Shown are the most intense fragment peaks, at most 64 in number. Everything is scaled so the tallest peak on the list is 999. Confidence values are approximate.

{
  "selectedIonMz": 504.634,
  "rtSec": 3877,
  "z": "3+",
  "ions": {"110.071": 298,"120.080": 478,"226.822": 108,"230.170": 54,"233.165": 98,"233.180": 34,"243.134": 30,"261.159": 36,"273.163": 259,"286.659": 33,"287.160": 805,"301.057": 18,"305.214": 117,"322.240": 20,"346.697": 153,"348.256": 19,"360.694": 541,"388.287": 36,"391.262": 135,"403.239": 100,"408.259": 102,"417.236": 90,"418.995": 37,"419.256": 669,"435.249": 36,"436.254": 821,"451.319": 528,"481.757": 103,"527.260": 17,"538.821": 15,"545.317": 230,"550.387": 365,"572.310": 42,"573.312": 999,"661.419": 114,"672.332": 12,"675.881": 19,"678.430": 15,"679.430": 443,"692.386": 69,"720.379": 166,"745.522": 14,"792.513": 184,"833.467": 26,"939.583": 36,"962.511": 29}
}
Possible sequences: {"(+304.21)-MHFIEVK(+304.21)": "confident"}
Mods: a TMTpro tag on the N-terminus and a TMTpro tag on K7; Theoretical neutral mass: 1510.8827 Da; Explained intensity: 79%; Cleavages seen: 6 of 6; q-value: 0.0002; From protein: Sugar fermentation stimulation protein homolog (sfsA, P61662); Neutral mass: 1510.880 Da; Residues the ladder does not order: none
Fragment matches: {"451.319": "y1", "550.387": "y2", "679.430": "y3", "792.513": "y4", "939.583": "y5", "538.821": "y6++", "436.254": "b1", "573.312": "b2", "287.160": "b2++", "720.379": "b3", "360.694": "b3++", "833.467": "b4", "417.236": "b4++", "962.511": "b5", "481.757": "b5++", "661.419": "y3-H2O", "408.259": "a1", "545.317": "a2", "692.386": "a3", "233.165": "FI-CO internal", "243.134": "IE internal", "261.159": "FI internal", "527.260": "HFIE internal", "110.071": "imm. H", "120.080": "imm. F", "305.214": "tag ion"}

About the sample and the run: Organism: Bdellovibrio bacteriovorus HD100. Recorded for this sample: strain: HD100 and K-12 MG1655; material: cell pellet; genotype: wild type; medium: Ca/HEPES buffer. Enzymatic digestion was performed using trypsin. Note that the instrument was Orbitrap Fusion Lumos.